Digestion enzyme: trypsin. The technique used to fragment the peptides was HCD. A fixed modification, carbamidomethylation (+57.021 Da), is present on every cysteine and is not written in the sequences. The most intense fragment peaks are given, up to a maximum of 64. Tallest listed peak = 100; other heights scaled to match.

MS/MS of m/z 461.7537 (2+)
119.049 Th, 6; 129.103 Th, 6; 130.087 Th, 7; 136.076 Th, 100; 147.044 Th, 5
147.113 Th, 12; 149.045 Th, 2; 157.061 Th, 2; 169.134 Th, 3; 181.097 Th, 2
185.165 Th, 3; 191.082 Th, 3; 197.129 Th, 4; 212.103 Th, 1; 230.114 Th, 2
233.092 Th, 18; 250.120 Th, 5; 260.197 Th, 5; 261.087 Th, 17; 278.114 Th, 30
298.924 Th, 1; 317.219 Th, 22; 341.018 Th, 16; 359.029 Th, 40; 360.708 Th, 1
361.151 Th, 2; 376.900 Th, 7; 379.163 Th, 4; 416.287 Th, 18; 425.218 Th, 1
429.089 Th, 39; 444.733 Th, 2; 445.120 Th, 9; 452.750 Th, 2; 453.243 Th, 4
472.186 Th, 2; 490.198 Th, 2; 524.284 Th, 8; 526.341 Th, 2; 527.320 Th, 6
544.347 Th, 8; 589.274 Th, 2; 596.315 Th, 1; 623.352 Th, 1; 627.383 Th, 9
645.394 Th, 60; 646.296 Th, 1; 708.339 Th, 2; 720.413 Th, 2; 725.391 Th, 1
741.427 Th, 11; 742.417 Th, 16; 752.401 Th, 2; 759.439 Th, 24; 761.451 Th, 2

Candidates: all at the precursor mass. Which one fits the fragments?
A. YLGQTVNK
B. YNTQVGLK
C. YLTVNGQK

B, YNTQVGLK. The number of matched b and y ions is 2 for A, 9 for B and 2 for C.

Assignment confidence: confident, 99%
Matched peaks: y1 (147.113), y2 (260.197), y3 (317.219), y4 (416.287), y5 (544.347), y6 (645.394), y7 (759.439), b2 (278.114), b3 (379.163), y1-H2O (129.103), y1-NH3 (130.087), y5-NH3 (527.320), y6-H2O (627.383), y7-H2O (741.427), y7-NH3 (742.417), b2-NH3 (261.087), b3-H2O (361.151), b4-NH3 (490.198), a2 (250.120), precursor-H2O 2+ (452.750), precursor-NH3 2+ (453.243), int(TQ-H2O) (212.103), int(TQ) (230.114), immonium Y (136.076)